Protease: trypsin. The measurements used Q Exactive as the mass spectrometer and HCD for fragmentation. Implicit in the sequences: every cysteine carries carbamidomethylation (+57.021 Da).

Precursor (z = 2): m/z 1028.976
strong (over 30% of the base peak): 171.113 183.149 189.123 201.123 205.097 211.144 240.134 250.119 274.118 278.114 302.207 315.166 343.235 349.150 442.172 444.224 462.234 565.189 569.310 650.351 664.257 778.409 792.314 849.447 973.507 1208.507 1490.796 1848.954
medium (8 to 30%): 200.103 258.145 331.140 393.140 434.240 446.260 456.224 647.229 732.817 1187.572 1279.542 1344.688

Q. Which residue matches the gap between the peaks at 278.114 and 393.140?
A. That is a gap of 115.026, so it matches aspartate (D) (residue mass 115.027).

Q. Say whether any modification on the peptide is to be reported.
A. Modifications to report: none.

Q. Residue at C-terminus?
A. L/I = leucine or isoleucine.

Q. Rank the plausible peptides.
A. NYDGDVQSDTLAQGFGSLGL (high, 99%)

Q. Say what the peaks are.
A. 250.119 [a2+], 278.114 [b2+], 664.257 [b6+], 302.207 [y3+], 650.351 [y7+], 240.134 [int GSL-H2O], 565.189 [b5+], 792.314 [b7+], 189.123 [y2+], 201.123 [int SL], 778.409 [y8+], 205.097 [int GF], 315.166 [int VQS], 171.113 [y2-H2O+], 849.447 [y9+], 1208.507 [b11+], 349.150 [int GFGS], 647.229 [b6-NH3+], 393.140 [b3+], 258.145 [int GSL], 200.103 [int AQ], 446.260 [y5+], 1279.542 [b12+]

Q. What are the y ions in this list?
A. y2, y3, y5, y7, y8 and y9.

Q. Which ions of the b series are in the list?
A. b2, b3, b5, b6, b7, b11 and b12.